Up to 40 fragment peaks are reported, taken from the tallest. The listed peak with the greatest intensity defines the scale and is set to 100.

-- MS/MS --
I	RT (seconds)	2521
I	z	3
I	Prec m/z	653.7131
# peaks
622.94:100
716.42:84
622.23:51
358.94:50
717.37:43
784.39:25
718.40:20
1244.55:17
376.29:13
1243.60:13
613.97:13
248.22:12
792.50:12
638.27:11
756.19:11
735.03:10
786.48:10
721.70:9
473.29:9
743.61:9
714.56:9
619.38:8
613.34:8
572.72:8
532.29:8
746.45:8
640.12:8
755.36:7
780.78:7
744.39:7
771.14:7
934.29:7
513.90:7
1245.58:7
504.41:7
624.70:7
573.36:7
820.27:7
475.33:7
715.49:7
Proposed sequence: RPPAAPENTPLVPSGVK[+229.1629] [0.90]
PTMs: a TMT 6/10/11-plex tag on K17
Calculated mass: 1958.1152 Da
Error: +1.2 ppm
Matched intensity: 48%
Bond coverage: 6 of 16
Organism: Homo sapiens
Measured neutral mass: 1958.117 Da
Ions assigned:
- y5++, 358.94
- y1, 376.29
- y2, 475.33
- y8-H2O++, 504.41
- y3, 532.29
- b11++, 572.72
- b12-H2O++, 613.34
- y4, 619.38
- b12++, 622.23
- b14++, 714.56
- y5, 716.42
- y5 13C, 717.37
- b16++, 792.50
- b12, 1243.60

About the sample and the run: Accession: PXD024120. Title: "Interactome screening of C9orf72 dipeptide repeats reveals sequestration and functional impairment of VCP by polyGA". This sample is of Homo sapiens origin. Biotin labelling of BioID2-DPR expressing HEK293T cells, streptavidin bead pull-down, on-bead trypsin digestion, C18 desalting, TMT labelling; 50 cm EASY-spray column, Orbitrap Fusion Lumos, MultiNotch MS3. The sample: strain: HEK293T; material: cells; extract: streptavidin pull-down of biotinylated proteins; mixed conditions: BioID2 alone, BioID2-polyGP, -polyGA, -polyPA, -polyGR, -polyPR, pools. Enzyme: trypsin. Fragmentation: CID; instrument: Orbitrap Fusion Lumos. Fragment tolerance: 0.5 m/z.